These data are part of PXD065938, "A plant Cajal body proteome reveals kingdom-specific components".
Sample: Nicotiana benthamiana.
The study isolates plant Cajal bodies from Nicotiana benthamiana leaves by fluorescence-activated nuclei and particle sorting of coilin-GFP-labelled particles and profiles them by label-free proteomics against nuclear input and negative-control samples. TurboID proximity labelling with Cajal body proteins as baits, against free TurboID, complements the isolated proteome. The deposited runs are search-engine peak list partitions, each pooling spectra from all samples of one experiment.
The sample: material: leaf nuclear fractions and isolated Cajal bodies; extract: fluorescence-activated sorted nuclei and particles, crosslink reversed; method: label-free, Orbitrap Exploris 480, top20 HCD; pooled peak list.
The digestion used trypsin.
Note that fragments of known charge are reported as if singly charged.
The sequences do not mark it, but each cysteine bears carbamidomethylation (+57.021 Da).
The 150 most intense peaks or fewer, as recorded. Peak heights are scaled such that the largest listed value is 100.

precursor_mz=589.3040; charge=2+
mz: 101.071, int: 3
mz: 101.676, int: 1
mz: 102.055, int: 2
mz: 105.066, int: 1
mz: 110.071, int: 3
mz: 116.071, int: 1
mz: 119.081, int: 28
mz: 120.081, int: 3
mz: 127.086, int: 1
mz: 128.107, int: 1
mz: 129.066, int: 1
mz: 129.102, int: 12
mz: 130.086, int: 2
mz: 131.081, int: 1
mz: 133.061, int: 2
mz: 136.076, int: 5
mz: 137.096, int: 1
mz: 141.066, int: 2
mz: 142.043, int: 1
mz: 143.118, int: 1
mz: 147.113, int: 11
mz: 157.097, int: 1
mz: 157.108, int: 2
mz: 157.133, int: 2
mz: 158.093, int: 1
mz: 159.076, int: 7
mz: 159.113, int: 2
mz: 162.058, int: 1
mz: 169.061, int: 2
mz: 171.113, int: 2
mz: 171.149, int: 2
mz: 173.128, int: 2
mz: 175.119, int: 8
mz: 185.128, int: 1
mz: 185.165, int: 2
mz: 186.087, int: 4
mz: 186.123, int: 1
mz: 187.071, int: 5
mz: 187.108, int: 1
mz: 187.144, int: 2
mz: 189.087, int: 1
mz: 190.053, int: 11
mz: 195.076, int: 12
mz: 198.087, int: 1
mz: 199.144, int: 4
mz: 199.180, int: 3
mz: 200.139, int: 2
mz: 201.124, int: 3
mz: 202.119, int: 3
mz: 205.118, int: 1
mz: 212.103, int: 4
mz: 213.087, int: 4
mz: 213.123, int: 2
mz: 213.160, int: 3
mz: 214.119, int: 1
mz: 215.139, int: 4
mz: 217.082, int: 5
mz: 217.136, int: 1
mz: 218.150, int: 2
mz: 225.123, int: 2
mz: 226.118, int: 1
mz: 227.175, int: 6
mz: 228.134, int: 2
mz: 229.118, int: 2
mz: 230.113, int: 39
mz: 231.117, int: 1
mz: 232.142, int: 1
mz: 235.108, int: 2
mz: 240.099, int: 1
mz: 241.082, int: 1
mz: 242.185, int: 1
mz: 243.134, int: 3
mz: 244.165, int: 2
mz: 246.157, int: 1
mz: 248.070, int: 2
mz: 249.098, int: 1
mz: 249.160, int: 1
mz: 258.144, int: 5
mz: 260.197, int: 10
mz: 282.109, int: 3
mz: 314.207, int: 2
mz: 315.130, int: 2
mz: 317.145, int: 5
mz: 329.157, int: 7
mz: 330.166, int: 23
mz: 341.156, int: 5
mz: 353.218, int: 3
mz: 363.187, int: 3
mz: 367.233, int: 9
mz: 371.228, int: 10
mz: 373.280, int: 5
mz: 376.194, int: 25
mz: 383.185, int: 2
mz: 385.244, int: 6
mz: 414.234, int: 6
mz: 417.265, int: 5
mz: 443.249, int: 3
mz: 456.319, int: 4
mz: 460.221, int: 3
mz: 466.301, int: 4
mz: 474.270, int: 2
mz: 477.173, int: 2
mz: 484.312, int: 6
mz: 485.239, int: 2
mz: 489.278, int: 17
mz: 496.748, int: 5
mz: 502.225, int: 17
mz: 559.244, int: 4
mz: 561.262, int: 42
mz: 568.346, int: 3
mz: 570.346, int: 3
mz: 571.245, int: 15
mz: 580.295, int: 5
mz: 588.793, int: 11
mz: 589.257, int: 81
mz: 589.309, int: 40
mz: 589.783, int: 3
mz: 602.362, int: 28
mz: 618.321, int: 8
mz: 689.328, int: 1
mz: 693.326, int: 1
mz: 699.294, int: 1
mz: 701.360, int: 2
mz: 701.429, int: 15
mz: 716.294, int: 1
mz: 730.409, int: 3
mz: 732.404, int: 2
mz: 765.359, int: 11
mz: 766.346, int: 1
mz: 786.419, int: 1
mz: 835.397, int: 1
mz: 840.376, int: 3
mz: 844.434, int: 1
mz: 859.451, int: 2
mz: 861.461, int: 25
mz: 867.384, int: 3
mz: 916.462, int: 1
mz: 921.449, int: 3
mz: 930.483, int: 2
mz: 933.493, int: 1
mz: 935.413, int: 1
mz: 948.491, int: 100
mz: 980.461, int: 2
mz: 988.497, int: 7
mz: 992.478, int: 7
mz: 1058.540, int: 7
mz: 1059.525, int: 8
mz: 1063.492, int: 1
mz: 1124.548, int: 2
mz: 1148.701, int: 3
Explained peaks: 948.491 (y9) | 230.113 (b2) | 602.362 (y6) | 376.194 (y4) | 861.461 (y8) | 489.278 (y5) | 701.429 (y7) | 175.119 (y1) | 1059.525 (y10-NH3) | 1058.540 (y10-H2O) | 227.175 (internal-LI) | 317.145 (b3) | 580.295 (p-H2O²⁺) | 212.103 (b2-H2O) | 213.087 (b2-NH3) | 199.180 (internal-LI-CO) | 202.119 (a2) | 101.071 (immonium Q) | 213.160 (internal-VL) | 460.221 (internal-SCVL) | 228.134 (internal-IGG) | 248.070 (internal-SC) | 930.483 (y9-H2O) | 185.165 (internal-VL-CO) | 477.173 (b4) | 157.108 (y1-H2O) | 171.113 (internal-IG) | 143.118 (internal-IG-CO) | 844.434 (y8-NH3) | 231.117 (b2 M+1) | 158.093 (y1-NH3) | 689.328 (b6) | 916.462 (b9)
Proposed peptide: TQSCVLIGGSR - high
PTMs: only the fixed ones; Theoretical neutral mass: 1176.5921 Da; Error: +1.1 ppm; Intensity explained: 36%; Bonds covered: 8 of 10; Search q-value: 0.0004; Neutral mass: 1176.593 Da; Order not shown by the fragments: T1-Q2